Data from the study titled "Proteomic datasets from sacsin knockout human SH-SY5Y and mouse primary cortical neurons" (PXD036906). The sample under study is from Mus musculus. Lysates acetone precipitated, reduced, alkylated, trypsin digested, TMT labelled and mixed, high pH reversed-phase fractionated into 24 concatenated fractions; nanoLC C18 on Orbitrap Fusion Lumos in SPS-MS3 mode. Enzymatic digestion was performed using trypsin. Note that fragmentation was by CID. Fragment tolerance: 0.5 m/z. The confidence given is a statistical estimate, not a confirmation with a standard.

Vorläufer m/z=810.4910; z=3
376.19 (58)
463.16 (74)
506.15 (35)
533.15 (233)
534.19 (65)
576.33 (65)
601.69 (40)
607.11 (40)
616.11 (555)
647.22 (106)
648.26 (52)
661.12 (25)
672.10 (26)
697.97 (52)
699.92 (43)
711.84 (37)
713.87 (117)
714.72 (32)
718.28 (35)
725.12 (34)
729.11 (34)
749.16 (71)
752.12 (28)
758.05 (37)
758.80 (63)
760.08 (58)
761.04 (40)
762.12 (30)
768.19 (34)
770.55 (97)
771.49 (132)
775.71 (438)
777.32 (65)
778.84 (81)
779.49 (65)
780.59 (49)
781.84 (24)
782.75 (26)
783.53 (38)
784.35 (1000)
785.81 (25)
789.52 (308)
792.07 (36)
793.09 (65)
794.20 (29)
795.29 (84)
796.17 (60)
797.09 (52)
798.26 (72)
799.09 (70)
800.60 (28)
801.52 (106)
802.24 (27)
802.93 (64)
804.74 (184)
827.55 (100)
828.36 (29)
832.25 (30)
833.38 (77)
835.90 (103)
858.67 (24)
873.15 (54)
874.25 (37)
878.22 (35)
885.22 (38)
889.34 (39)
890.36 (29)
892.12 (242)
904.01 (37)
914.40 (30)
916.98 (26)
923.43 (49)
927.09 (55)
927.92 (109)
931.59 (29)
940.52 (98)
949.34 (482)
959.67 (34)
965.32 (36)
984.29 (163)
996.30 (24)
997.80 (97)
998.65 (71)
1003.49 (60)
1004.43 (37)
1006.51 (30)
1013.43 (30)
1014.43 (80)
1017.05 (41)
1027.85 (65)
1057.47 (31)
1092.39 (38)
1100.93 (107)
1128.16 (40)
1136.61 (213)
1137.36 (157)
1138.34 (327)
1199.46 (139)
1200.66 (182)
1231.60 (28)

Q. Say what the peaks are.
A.
376.19 → y1 +K[TMT6plex]
463.16 → y2 +S
576.33 → y3 +L
647.22 → y4 +A
889.34 → y6 +LE
1003.49 → y7 +N
1199.46 → y9 +PV
778.84 → y10^2+ +K[TMT6plex]
835.90 → y11^2+ +I
949.34 → y13^2+ +QV
533.15 → b3 +[TMT6plex]-STD
661.12 → b4 +Q
616.11 → b7^2+ +VIK[TMT6plex]
713.87 → b9^2+ +PV
827.55 → b11^2+ +NL
892.12 → b12^2+ +E
927.92 → b13^2+ +A
984.29 → b14^2+ +L
804.74 → p-18^3+
534.19 → b3 13C
648.26 → y4 13C
890.36 → y6 13C
1004.43 → y7 13C

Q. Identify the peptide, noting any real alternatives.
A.
* [TMT6plex]-STDQVIK[TMT6plex]PVNLEALSK[TMT6plex]: 0.99

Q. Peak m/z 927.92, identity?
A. Ion: b13^2+. m/z: 927.92. Corresponds to the first 13 residues (STDQVIKPVNLEA), charge 2+.

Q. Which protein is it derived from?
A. Protein-tyrosine sulfotransferase 2 (Tpst2, O88856), residues 284 to 299.

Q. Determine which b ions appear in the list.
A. b3, b4, b7, b9, b11, b12, b13 and b14.

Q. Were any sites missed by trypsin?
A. Zero missed sites.